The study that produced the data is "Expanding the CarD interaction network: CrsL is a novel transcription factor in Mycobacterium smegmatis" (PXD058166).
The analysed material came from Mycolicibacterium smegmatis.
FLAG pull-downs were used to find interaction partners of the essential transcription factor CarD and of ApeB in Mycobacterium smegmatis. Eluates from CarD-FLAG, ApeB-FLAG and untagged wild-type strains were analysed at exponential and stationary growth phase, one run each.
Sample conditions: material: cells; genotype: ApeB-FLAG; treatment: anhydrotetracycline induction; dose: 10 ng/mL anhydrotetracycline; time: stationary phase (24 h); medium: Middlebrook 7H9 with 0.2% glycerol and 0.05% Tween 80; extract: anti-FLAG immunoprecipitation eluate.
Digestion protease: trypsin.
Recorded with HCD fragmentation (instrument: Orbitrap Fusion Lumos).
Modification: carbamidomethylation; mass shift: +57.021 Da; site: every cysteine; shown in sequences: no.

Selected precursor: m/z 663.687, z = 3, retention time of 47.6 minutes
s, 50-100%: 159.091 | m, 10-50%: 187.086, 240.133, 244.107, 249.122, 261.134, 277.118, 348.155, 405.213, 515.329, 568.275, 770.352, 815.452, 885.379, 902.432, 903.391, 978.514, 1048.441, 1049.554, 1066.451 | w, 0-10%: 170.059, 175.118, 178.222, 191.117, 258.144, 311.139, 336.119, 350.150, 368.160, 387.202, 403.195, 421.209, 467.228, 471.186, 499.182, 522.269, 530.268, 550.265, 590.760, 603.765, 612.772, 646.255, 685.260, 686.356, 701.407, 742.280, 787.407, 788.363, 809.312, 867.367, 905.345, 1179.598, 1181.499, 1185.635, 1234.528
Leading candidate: FATGAGVTVAVIDTGVNGSPR
Chance of being right: 0.90
Modified residues: none
Calculated monoisotopic mass: 1988.0327 Da
Bond coverage: 6 of 20
From protein: Mycosin-1 (mycP1, A0QNL1)
Residues: 80-100
Observed mass: 1988.039 Da
Residues whose order the peaks leave open: F1-V9, A10-I12, G15-V16, N17-P20
Labelled peaks:
| m/z | ion |
|---|---|
| 902.432 | y9 |
| 686.356 | y7 |
| 530.268 | y5 |
| 787.407 | y8 |
| 175.118 | y1 |
| 191.117 | a2 |
| 1185.635 | y12 |
Probably mixed in: FEAYNWQVIR/2 at m/z 663.34, with b2 277.118, b3 348.155, y4 515.329, y5 701.407, y6 815.452, y7 978.514, y8 1049.554